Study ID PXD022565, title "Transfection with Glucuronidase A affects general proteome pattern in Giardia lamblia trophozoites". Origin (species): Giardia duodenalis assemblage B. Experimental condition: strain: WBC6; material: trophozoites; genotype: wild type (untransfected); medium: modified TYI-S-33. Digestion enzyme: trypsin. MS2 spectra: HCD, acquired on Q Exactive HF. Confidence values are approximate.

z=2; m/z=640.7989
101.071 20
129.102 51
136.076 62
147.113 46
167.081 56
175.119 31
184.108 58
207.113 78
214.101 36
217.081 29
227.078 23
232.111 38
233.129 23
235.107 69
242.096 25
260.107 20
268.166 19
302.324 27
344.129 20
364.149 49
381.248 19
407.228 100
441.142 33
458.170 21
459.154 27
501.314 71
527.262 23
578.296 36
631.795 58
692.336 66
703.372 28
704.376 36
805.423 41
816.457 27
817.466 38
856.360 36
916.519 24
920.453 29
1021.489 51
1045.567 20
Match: QMTDLNGNPYK
Posterior probability: 0.99
PTMs: none
Formula: C54H85N15O19S
Calculated monoisotopic mass: 1279.5867 Da
Precursor mass error: -2.7 ppm
Matched intensity: 50%
Bonds covered: 7 of 10
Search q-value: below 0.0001
Taxon: Giardia duodenalis
Identified fragments:
101.071 a1
129.102 y1-H2O
136.076 imm(Y)
147.113 y1
217.081 TD internal
232.111 a2
242.096 b2-H2O
260.107 b2
344.129 b3-NH3
407.228 y3
458.170 b4-H2O
459.154 b4-NH3
578.296 y5
631.795 precursor-H2O^2+
692.336 y6
805.423 y7
856.360 b8-H2O
920.453 y8
1021.489 y9
Likely interfering peptide: AYEVLSDPTKR (2+), giving y1 175.119, b2 235.107, b3 364.149, y4 501.314, y6 703.372, y7 816.457